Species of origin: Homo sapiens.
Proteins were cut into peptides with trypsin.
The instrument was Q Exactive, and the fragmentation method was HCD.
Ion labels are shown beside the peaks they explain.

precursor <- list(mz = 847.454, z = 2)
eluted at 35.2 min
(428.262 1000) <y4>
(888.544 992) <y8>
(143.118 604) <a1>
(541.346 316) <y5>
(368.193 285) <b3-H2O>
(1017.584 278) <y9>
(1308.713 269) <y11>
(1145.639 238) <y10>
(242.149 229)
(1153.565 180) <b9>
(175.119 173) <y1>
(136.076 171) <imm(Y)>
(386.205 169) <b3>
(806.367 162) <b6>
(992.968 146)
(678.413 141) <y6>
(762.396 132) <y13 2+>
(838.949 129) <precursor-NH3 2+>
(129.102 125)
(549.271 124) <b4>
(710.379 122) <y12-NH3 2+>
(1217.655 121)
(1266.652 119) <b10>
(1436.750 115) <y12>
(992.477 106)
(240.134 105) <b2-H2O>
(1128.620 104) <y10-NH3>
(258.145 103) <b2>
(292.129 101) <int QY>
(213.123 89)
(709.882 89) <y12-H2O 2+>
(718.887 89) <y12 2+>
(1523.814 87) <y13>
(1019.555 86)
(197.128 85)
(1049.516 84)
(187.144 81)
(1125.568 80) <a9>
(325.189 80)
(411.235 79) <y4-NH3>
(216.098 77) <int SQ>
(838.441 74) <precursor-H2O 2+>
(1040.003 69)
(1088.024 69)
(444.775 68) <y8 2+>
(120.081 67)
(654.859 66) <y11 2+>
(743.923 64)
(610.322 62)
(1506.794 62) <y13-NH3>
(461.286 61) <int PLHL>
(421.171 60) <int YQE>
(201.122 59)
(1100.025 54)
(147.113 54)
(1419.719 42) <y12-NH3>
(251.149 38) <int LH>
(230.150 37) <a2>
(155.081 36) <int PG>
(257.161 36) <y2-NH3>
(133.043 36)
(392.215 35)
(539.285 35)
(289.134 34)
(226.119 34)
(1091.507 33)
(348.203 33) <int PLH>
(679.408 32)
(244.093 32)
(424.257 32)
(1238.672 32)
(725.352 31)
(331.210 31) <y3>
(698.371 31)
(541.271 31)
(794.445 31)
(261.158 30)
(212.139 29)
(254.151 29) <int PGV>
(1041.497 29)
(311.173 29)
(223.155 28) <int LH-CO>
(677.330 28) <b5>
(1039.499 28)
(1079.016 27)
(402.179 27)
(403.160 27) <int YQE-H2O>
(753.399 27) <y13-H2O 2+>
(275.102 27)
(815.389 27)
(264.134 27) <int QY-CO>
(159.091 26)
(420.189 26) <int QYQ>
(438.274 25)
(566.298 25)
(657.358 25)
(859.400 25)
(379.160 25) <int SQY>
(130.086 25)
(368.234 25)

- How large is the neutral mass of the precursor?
  1692.893 Da. Working: subtract the proton mass 1.00728 from the m/z, then multiply by 2.

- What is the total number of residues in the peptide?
  Its length is 14 residues.

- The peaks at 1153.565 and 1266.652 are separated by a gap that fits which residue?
  The observed gap, 113.087, agrees with the residue mass of leucine or isoleucine (L/I), 113.084.

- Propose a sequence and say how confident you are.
  (+57.02)-LSQYQEPLHLPGVR (0.90)

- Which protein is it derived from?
  Propionyl-CoA carboxylase alpha chain, mitochondrial (PCCA, P05165), residues 417 to 430.

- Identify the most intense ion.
  That peak, m/z 428.262, is y4: the last 4 residues (PGVR), charge 1+.

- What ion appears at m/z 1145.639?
  The signal at m/z 1145.639 corresponds to y10, namely the last 10 residues (QEPLHLPGVR), charge 1+.